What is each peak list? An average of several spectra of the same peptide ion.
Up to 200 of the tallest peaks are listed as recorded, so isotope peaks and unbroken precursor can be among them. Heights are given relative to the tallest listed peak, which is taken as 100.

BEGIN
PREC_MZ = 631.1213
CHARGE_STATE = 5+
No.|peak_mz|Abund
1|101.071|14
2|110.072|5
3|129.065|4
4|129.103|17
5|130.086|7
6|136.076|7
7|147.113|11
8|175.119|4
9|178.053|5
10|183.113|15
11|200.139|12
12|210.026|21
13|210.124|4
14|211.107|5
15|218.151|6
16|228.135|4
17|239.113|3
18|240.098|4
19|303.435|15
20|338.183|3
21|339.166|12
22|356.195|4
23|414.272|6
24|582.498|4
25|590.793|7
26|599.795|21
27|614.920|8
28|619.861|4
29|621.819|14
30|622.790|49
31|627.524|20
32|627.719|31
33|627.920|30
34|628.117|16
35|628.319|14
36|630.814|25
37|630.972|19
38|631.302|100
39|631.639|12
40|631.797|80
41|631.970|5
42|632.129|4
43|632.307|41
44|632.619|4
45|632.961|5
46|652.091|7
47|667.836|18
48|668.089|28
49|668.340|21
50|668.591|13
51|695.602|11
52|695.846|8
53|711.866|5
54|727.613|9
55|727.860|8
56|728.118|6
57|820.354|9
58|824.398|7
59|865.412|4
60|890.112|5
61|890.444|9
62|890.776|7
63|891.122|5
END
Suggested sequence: QVQQPVMDRYQQHGM[Oxidation]APLTQEQKPVAK
Certainty: 0.50
Runners-up: QVQQPVM[Oxidation]DRYQQHGMAPLTQEQKPVAK 0.40
Source protein: Cell division protein FtsZ (ftsZ, P0A9A6) | Protein positions: 330-356 | Organism: Escherichia coli
What each peak is, assuming the first: 147.113 is y1, 218.151 is y2, 414.272 is y4, 619.861 is y11++, 890.112 is y23+++, 228.135 is b2, 356.195 is b3, 129.103 is y1-H2O, 130.086 is y1-NH3, 210.124 is b2-H2O, 211.107 is b2-NH3, 338.183 is b3-H2O, 339.166 is b3-NH3, 101.071 is a1, 200.139 is a2, 627.524 is prec-H2O^5, 627.719 is prec-NH3^5, 110.072 is immonium H, 136.076 is immonium Y, 627.920 is prec-NH3^5 isotope, 628.117 is prec-NH3^5 2nd isotope, 628.319 is prec-NH3^5 3rd isotope, 890.444 is y23+++ isotope, 890.776 is y23+++ 2nd isotope, 891.122 is y23+++ 3rd isotope

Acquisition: Sample from Escherichia coli. The technique used to fragment the peptides was HCD.